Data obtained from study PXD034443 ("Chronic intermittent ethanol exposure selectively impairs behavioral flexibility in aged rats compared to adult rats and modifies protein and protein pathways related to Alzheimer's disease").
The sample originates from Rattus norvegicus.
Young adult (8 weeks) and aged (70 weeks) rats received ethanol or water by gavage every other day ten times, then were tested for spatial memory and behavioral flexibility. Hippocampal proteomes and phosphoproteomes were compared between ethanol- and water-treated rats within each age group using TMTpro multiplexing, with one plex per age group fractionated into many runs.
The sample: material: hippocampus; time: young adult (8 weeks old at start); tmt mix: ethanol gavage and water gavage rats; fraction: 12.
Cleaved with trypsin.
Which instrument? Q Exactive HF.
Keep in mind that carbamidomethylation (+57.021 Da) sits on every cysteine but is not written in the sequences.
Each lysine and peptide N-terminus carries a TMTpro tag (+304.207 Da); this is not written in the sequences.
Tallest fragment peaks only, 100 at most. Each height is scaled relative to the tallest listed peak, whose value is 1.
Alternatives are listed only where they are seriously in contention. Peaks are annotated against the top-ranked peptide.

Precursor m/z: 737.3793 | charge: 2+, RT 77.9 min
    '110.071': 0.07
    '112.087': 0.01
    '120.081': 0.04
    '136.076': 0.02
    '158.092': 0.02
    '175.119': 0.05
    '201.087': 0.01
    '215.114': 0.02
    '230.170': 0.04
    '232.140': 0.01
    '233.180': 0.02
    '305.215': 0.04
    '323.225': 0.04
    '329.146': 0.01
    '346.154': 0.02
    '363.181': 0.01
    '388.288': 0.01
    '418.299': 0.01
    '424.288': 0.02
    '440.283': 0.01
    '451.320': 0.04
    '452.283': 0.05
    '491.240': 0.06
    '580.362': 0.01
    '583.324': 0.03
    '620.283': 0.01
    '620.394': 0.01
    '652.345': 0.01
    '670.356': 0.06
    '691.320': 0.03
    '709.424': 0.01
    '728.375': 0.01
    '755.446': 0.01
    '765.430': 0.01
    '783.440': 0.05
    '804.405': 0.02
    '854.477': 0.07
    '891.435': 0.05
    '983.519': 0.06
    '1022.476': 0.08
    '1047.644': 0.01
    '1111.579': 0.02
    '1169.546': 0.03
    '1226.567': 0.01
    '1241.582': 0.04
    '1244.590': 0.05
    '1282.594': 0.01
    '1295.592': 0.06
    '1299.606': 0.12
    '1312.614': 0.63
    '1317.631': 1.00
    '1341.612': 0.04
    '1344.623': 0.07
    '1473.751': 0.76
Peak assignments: 175.119 -> y1 +R, 232.140 -> y2 +G, 363.181 -> y3 +M, 491.240 -> y4 +Q, 620.283 -> y5 +E, 691.320 -> y6 +A, 804.405 -> y7 +I, 891.435 -> y8 +S, 1022.476 -> y9 +M, 452.283 -> b1 +F, 583.324 -> b2 +M, 670.356 -> b3 +S, 783.440 -> b4 +I, 854.477 -> b5 +A, 983.519 -> b6 +E, 1111.579 -> b7 +Q, 158.092 -> y1-NH3, 215.114 -> y2-NH3, 346.154 -> y3-NH3, 652.345 -> b3-H2O, 765.430 -> b4-H2O, 424.288 -> a1, 755.446 -> a4, 728.375 -> parent-H2O++, 1473.751 -> parent, 329.146 -> internal-AEQ, 112.087 -> imm R-NH3, 120.081 -> imm F, 305.215 -> tag ion
Best hit: FMSIAEQMGR, high, 99%
Mods: only the fixed ones
Molecular formula: C57[13C]7H105N15[15N]2O18S2
Calculated mass: 1472.7440 Da
Share of listed intensity explained: 41%
Bonds covered: 9 of 9
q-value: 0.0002
Taxon: Rattus norvegicus
Order taken from the database: none